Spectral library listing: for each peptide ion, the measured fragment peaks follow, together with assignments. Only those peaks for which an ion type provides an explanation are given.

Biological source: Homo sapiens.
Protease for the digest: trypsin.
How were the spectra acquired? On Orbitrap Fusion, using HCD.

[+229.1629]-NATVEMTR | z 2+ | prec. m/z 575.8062
158.091 = 0.19 "y1-NH3"
175.118 = 0.81 "y1"
229.118 = 0.07 "internal VE"
230.169 = 1.00 "tag ion"
233.093 = 0.06 "internal MT"
259.139 = 0.23 "y2-NH3"
276.163 = 0.06 "y2"
316.216 = 0.10 "a1"
344.212 = 0.31 "b1"
387.250 = 0.08 "a2"
390.178 = 0.06 "y3-NH3"
407.208 = 0.28 "y3"
415.243 = 0.16 "b2"
498.281 = 0.10 "b3-H2O"
516.294 = 0.43 "b3"
519.221 = 0.07 "y4-NH3"
536.247 = 0.05 "y4"
566.796 = 0.09 "prec-H2O²⁺"
587.364 = 0.12 "a4"
615.366 = 0.38 "b4"
635.311 = 0.10 "y5"
716.405 = 0.11 "a5"
727.369 = 0.06 "b5-NH3"
744.406 = 0.72 "b5"
807.388 = 0.18 "y7"
875.437 = 0.13 "b6"
Conf.: 0.99

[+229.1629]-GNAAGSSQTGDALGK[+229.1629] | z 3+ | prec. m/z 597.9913
145.061 = 0.02 "internal GS"
159.076 = 0.06 "internal TG"
198.088 = 0.03 "internal SQ-H2O"
216.098 = 0.09 "internal SQ"
230.170 = 0.15 "tag ion"
244.092 = 0.02 "internal GDA"
256.092 = 0.01 "internal TGD-H2O"
274.104 = 0.08 "internal TGD"
317.146 = 0.02 "internal SQT"
345.139 = 0.02 "internal TGDA"
376.275 = 0.13 "y1"
401.235 = 0.06 "b2"
433.296 = 1.00 "y2"
444.275 = 0.05 "a3"
472.269 = 0.27 "b3"
515.316 = 0.04 "a4"
543.308 = 0.29 "b4"
546.380 = 0.36 "y3"
572.338 = 0.02 "a5"
600.329 = 0.35 "b5"
617.419 = 0.17 "y4"
659.365 = 0.10 "a6"
669.350 = 0.10 "b6-H2O"
687.359 = 0.26 "b6"
732.441 = 0.08 "y5"
746.400 = 0.06 "a7"
756.378 = 0.09 "b7-H2O"
774.391 = 0.16 "b7"
789.468 = 0.15 "y6"
874.455 = 0.03 "a8"
890.514 = 0.06 "y7"
902.450 = 0.12 "b8"
1175.552 = 0.04 "b11"
Conf.: 0.99